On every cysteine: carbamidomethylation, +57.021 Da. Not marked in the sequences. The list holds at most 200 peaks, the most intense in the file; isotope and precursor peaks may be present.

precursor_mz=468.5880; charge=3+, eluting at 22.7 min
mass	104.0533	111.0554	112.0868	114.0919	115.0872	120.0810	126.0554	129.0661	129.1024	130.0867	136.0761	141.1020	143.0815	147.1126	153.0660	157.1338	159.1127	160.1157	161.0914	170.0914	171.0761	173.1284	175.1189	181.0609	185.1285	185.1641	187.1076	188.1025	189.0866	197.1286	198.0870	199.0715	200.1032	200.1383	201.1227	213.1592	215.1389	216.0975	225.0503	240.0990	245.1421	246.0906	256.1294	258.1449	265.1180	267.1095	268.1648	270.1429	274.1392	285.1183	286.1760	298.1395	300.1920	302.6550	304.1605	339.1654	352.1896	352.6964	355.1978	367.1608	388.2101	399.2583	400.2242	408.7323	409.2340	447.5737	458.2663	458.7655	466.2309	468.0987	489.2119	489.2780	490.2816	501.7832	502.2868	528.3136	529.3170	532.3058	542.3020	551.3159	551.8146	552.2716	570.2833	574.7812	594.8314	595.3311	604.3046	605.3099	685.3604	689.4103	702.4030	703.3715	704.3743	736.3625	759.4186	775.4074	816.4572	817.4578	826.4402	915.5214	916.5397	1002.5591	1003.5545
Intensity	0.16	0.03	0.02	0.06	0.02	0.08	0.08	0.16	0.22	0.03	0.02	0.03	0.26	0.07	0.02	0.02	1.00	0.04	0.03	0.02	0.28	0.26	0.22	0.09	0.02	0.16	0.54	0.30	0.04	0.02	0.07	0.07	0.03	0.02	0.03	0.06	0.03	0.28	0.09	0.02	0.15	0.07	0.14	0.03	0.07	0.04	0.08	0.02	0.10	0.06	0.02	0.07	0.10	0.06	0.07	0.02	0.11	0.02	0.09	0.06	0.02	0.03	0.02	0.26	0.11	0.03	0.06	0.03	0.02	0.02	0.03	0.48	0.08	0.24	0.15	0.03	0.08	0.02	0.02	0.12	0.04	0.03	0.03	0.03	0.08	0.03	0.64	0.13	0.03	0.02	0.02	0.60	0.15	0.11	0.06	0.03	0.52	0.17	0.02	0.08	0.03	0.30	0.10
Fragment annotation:
175.12,y1
304.16,y2
489.28,y4
245.14,y4(2+)
604.30,y5
302.66,y5(2+)
703.37,y6
352.19,y6(2+)
816.46,y7
408.73,y7(2+)
915.52,y8
458.27,y8(2+)
1002.56,y9
501.78,y9(2+)
551.32,y10(2+)
594.83,y11(2+)
216.10,b2
685.36,y6-18
198.09,b2-18
199.07,b2-17
285.12,b3-18
570.28,b6-18
188.10,a2
159.11,int. SV-28
161.09,int. TS-28
171.08,int. TS-18
185.16,int. VL-28
187.11,int. SV
189.09,int. TS
213.16,int. VL
256.13,int. SVS-18
258.14,int. KE
268.16,int. VSV-18
274.14,int. SVS
286.18,int. VSV
300.19,int. SVL
399.26,int. VSVL
112.09,immonium R-17
160.12,int. SV-28 M+1
409.23,y7(2+) M+1
458.77,y8(2+) M+1
490.28,y4 M+1
502.29,y9(2+) M+1
551.81,y10(2+) M+1
595.33,y11(2+) M+1
605.31,y5 M+1
704.37,y6 M+1
817.46,y7 M+1
1003.55,y9 M+1
Peptide: NTSVSVLVDGKER
Match confidence: confident, 99%
Modifications: none
Elemental formula: C58H102N18O22
Calculated monoisotopic mass: 1402.7416 Da
Mass error: +0.4 ppm
Backbone bonds with an ion: 10 of 12
Protein: DNA-directed RNA polymerase subunit beta' (rpoC, Q9AAU1)
Protein's organism: Caulobacter vibrioides
Order not fixed by the main ion series: N1-T2, G10-K11

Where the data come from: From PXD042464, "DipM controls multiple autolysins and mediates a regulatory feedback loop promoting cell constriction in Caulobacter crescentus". Sample organism: Caulobacter vibrioides. Digestion of the proteins employed trypsin. The fragmentation method was HCD, and the measurements were made on Q Exactive Plus.